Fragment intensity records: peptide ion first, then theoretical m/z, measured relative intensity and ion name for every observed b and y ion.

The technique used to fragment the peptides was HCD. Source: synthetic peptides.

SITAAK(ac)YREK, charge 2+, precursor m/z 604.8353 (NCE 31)
(147.1128 40) [y1]
(201.1234 410) [b2]
(276.1554 30) [y2]
(302.1711 170) [b3]
(373.2082 40) [b4]
(383.2163 30) [y5^2]
(418.7349 160) [y6^2]
(432.2565 70) [y3]
(444.2453 30) [b5]
(454.2534 200) [y7^2]
(504.7773 949) [y8^2]
(561.3193 80) [y9^2]
(595.3198 280) [y4]
(614.3508 10) [b6]
(765.4254 340) [y5]
(836.4625 609) [y6]
(907.4996 529) [y7]
(933.5153 30) [b8]
(1008.5472 999) [y8]
(1062.5579 30) [b9]

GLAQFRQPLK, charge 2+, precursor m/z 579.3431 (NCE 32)
(147.1128 869) [y1]
(171.1128 849) [b2]
(242.1499 320) [b3]
(260.1969 100) [y2]
(357.2496 450) [y3]
(370.2085 80) [b4]
(401.2219 270) [b7^2]
(449.7483 230) [b8^2]
(458.7718 200) [y7^2]
(494.2903 719) [y8^2]
(550.8324 260) [y9^2]
(641.4093 310) [y5]
(673.3780 390) [b6]
(788.4777 909) [y6]
(801.4366 999) [b7]
(916.5363 739) [y7]
(987.5734 969) [y8]
(1011.5734 639) [b9]

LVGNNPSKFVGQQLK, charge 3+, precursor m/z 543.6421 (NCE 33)
(147.1128 140) [y1]
(213.1598 210) [b2]
(260.1969 90) [y2]
(270.1812 20) [b3]
(388.2554 40) [y3]
(474.2873 20) [y8^2]
(516.3140 20) [y4]
(517.8033 20) [y9^2]
(566.3297 250) [y10^2]
(573.3355 290) [y5]
(623.3511 100) [y11^2]
(672.4039 140) [y6]
(680.3726 40) [y12^2]
(685.3647 10) [b13^2]
(708.8834 999) [y13^2]
(758.4175 340) [y14^2]
(819.4723 180) [y7]
(947.5673 40) [y8]
(957.5153 20) [b9]
(1034.5994 40) [y9]
(1113.6051 10) [b11]
(1131.6521 130) [y10]